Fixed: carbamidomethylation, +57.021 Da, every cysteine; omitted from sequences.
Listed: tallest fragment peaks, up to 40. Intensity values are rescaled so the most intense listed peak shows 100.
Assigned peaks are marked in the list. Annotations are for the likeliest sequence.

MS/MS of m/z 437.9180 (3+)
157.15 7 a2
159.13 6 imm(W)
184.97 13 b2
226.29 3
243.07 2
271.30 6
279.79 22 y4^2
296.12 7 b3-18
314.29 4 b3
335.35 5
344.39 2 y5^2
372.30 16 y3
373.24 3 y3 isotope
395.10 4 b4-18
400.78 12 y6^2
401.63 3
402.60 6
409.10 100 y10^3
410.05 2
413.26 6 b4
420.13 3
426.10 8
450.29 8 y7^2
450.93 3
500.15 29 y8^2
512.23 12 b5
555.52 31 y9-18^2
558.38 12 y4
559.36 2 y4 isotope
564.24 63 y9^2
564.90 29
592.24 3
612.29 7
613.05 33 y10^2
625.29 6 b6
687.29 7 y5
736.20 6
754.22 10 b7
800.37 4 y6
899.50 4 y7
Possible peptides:
- SPEVVLEWPKK: confident
Mods: none; Elemental formula: C62H98N14O17; Calculated monoisotopic mass: 1310.7234 Da; Mass error: +6.6 ppm; Intensity explained: 83%; Bonds covered: 8 of 10; Stretches of unproven order: P9-K11

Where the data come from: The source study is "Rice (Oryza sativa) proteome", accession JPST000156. The sample material stems from Oryza sativa. Sample conditions: material: undifferentiated cultured cells; extract: tryptic digest; fraction: IEF fraction 4. For digestion, trypsin was used. The instrument was LTQ Orbitrap. Fragments were measured at unit resolution, so match them within 0.5 m/z.